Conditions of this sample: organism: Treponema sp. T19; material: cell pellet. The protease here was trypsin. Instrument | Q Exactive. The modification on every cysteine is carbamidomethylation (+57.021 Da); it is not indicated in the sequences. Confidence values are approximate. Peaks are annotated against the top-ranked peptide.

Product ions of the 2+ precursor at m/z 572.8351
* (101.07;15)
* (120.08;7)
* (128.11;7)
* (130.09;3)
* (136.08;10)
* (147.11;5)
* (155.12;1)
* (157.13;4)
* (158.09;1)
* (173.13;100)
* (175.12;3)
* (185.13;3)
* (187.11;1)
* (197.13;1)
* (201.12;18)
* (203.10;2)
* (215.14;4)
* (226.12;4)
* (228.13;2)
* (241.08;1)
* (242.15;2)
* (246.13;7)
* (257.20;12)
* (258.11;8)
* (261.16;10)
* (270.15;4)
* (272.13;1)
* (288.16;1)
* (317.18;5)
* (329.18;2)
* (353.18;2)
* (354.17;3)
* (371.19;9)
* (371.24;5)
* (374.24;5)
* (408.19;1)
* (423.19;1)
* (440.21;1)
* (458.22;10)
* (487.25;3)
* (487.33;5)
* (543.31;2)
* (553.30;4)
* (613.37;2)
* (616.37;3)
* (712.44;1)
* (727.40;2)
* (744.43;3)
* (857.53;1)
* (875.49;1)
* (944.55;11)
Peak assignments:
147.11,y(1)
261.16,y(2)
374.24,y(3)
487.33,y(4)
616.37,y(5)
744.43,y(6)
944.55,y(8)
201.12,b(2)
288.16,b(3)
130.09,y(1)-NH3
727.40,y(6)-NH3
270.15,b(3)-H2O
173.13,a(2)
187.11,internal VS
228.13,internal IN
242.15,internal LQ
258.11,internal QE
329.18,internal SLQ
353.18,internal LQE-H2O
371.19,internal LQE
458.22,internal SLQE
101.07,immonium Q
Proposed peptide: TVSLQELINK
How sure: confident
PTMs: none
Chemical formula: C50H89N13O17
Mass error: +5.0 ppm
Intensity explained: 69%
Bonds covered: 8 of 9
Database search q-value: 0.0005
Order not shown by the fragments: T1-V2